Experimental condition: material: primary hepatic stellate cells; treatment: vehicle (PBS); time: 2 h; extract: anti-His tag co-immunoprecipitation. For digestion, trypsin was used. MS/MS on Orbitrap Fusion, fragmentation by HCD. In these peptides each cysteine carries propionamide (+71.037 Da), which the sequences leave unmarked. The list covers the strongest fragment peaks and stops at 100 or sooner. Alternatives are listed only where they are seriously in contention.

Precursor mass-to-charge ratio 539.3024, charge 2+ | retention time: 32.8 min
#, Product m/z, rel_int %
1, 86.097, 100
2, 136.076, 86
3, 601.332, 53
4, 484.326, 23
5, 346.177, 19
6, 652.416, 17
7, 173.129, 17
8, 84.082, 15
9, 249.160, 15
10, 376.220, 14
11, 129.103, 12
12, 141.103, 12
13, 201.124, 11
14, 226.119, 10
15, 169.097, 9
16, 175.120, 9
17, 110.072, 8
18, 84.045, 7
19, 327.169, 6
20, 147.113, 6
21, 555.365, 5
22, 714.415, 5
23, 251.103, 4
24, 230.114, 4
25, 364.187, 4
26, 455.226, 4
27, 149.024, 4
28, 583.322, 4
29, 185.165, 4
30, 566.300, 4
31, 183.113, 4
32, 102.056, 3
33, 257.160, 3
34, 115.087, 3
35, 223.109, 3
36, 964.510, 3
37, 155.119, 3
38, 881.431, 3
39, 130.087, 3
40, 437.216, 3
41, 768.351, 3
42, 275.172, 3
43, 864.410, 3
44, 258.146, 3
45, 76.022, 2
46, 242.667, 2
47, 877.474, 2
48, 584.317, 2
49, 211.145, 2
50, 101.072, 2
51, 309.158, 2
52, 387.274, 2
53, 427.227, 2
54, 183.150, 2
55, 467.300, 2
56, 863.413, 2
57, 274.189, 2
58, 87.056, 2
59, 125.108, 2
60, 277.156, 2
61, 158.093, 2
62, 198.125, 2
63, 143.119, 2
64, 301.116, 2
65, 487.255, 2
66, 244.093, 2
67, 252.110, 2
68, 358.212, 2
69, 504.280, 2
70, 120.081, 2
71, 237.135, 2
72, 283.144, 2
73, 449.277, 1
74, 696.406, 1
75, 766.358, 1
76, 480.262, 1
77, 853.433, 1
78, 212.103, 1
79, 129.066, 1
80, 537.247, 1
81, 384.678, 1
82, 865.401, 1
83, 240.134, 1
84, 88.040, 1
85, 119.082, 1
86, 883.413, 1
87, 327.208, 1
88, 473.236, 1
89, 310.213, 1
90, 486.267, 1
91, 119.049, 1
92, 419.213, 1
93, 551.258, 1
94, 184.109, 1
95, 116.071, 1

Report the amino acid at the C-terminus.
K (lysine).

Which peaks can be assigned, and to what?
147.113 (y1 +K), 275.172 (y2 +Q), 376.220 (y3 +T), 504.280 (y4 +Q), 601.332 (y5 +P), 714.415 (y6 +I), 877.474 (y7 +Y), 964.510 (y8 +S), 201.124 (b2 +LS), 364.187 (b3 +Y), 129.103 (y1-H2O), 130.087 (y1-NH3), 257.160 (y2-H2O), 258.146 (y2-NH3), 358.212 (y3-H2O), 486.267 (y4-H2O), 487.255 (y4-NH3), 583.322 (y5-H2O), 696.406 (y6-H2O), 183.113 (b2-H2O), 346.177 (b3-H2O), 173.129 (a2), 183.150 (int IP-CO), 198.125 (int PQ-CO), 211.145 (int IP), 212.103 (int QT-H2O), 223.109 (int SY-CO), 226.119 (int PQ), 230.114 (int QT), 249.160 (int YI-CO), 251.103 (int SY), 277.156 (int YI), 309.158 (int PQT-H2O), 327.169 (int PQT), 455.226 (int PQTQ), 84.045 (Q-NH3 immonium), 84.082 (K-NH3 immonium), 86.097 (L/I immonium), 101.072 (Q immonium), 136.076 (Y immonium)

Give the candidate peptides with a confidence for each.
1. LSYIPQTQK (0.99)

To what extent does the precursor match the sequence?
Calculated m/z 539.3006 implies an error of +3.4 ppm.

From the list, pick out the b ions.
b2 and b3.

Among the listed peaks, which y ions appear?
y1, y2, y3, y4, y5, y6, y7 and y8.